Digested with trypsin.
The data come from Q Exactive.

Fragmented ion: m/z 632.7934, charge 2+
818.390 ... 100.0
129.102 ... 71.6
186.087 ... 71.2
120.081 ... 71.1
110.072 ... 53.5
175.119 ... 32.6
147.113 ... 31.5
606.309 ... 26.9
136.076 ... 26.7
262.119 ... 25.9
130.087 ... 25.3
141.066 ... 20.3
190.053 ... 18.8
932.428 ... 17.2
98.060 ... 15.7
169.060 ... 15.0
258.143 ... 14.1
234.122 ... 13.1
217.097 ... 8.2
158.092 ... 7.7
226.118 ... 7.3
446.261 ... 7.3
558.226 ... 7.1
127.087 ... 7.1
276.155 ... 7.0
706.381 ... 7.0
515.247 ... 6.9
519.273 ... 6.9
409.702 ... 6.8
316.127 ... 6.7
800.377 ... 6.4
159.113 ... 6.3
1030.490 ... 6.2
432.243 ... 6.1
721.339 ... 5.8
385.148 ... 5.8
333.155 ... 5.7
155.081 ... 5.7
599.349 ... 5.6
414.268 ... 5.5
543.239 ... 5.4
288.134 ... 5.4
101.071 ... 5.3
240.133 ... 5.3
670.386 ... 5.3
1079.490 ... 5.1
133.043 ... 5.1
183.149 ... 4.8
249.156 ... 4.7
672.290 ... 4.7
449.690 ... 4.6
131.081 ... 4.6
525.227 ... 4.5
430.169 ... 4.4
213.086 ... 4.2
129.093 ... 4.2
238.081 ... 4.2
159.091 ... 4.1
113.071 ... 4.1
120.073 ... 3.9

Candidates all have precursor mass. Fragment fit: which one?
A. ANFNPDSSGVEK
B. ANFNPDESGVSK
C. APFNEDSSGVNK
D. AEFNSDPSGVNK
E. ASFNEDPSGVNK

Answer: A

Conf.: 99%
Peak assignments:
120.08	F immonium
129.10	y_1-H2O+
130.09	y_1-NH3+
147.11	y_1+
158.09	a_2+
169.06	b_2-NH3+
186.09	b_2+
213.09	int PD
234.12	int NF-CO
258.14	y_2-H2O+
262.12	int NF
276.16	y_2+
316.13	b_3-NH3+
333.16	b_3+
409.70	y_8++
430.17	b_4-NH3+
432.24	y_4+
519.27	y_5+
543.24	int PDSSGV
606.31	y_6+
721.34	y_7+
800.38	y_8-H2O+
818.39	y_8+
932.43	y_9+
1079.49	y_10+